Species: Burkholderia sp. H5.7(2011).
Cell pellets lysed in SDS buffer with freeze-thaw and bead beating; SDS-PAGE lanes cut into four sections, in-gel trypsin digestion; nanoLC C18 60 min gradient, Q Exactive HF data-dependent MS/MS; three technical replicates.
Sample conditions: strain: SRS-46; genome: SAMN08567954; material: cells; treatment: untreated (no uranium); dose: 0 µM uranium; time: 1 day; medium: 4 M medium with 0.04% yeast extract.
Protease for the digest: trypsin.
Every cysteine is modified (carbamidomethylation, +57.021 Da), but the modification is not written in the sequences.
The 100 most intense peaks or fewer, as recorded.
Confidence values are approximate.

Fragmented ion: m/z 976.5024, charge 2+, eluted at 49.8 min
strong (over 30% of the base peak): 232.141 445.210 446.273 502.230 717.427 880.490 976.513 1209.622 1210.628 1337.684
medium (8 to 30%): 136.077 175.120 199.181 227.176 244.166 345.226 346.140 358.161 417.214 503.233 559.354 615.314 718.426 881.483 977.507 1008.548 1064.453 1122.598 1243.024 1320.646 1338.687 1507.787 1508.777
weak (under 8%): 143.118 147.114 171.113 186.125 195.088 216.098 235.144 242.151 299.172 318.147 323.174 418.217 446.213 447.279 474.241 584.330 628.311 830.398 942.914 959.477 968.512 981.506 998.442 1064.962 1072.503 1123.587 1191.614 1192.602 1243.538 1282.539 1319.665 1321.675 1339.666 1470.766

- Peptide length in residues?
  Its length is 18 residues.

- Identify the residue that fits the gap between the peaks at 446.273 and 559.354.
  gap=113.081; residue=leucine or isoleucine (L/I); residue mass=113.084

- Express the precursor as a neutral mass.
  1950.990 Da = 2 × (m/z − 1.00728).

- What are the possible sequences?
  * (-17.03)-QAYVGLDSDRFGTLTLGR, probability 99%

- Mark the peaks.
  imm(Y): 136.077
int GL-CO: 143.118
int GL: 171.113
y1: 175.120
y2: 232.141
a3: 318.147
y3: 345.226
b3: 346.140
a4: 417.214
a4 iso1: 418.217
b4: 445.210
b4 iso1: 446.213
y4: 446.273
y4 iso1: 447.279
b5: 502.230
b5 iso1: 503.233
y5: 559.354
b6: 615.314
y7: 717.427
y7 iso1: 718.426
y12-H2O: 1319.665
y12-NH3: 1320.646
y12: 1337.684
y12 iso1: 1338.687
y14: 1507.787